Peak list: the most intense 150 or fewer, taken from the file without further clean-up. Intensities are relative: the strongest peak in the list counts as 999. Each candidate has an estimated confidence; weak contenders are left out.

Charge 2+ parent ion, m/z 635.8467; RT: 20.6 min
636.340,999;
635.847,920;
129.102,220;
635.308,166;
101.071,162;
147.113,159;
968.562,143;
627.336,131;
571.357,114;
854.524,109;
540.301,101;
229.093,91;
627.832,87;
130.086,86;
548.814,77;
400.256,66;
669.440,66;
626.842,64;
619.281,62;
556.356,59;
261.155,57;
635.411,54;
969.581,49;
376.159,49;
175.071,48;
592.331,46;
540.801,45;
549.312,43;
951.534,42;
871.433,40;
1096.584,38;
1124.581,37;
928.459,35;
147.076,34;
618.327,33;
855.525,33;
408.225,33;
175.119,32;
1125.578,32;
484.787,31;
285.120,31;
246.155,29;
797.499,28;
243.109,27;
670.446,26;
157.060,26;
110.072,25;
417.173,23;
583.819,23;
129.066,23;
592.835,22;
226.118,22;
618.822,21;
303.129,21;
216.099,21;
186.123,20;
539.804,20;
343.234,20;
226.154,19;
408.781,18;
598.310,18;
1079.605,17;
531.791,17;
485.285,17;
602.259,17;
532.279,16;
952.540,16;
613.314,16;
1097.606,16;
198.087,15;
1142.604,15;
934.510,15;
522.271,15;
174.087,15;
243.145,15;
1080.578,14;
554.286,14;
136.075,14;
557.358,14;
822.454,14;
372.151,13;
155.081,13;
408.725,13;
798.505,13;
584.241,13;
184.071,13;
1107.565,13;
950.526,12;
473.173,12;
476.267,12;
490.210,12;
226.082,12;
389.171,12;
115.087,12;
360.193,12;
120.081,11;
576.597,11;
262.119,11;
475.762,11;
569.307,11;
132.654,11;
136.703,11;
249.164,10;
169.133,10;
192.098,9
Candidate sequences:
1) SSQNGQLRGPVK (confident)
Explained intensity: 58%; Observed mass: 1269.679 Da; Residues the ladder does not order: P10-V11
Assigned peaks:
prec++: 635.847
y1-H2O+: 129.102
immonium Q: 101.071
y1+: 147.113
y9+: 968.562
prec-NH3++: 627.336
y8+: 854.524
y10-NH3++: 540.301
prec-NH3++ iso1: 627.832
y1-NH3+: 130.086
y10++: 548.814
y4+: 400.256
y6+: 669.440
prec-H2O++: 626.842
y5+: 556.356
b2+: 175.071
y11++: 592.331
y10-NH3++ iso1: 540.801
y10++ iso1: 549.312
y9-NH3+: 951.534
b8+: 871.433
a11+: 1096.584
b11+: 1124.581
b9+: 928.459
a2+: 147.076
y8+ iso1: 855.525
b11+ iso1: 1125.578
y9++: 484.787
b3-H2O+: 285.120
y7+: 797.499
int. QN: 243.109
y6+ iso1: 670.446
b2-H2O+: 157.060
b4+: 417.173
y11-NH3++: 583.819
y11++ iso1: 592.835
b3+: 303.129
int. SQ: 216.099
y3+: 343.234
y9++ iso1: 485.285
b6+: 602.259
y9-NH3+ iso1: 952.540
int. SQ-H2O: 198.087
b11-NH3++: 554.286
y5+ iso1: 557.358
int. GP: 155.081
y7+ iso1: 798.505
b6-H2O+: 584.241

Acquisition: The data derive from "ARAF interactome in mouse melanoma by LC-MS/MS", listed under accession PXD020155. The sample was sourced from Mus musculus. Sample conditions: strain: NRAS-mutated mouse melanoma cells; material: cultured melanoma cells; medium: HAM F-12 with 10% fetal bovine serum; extract: anti-ARAF immunoprecipitation, on-bead tryptic digest. Protease used: trypsin. The instrument was Q Exactive HF-X, and the fragmentation method was HCD.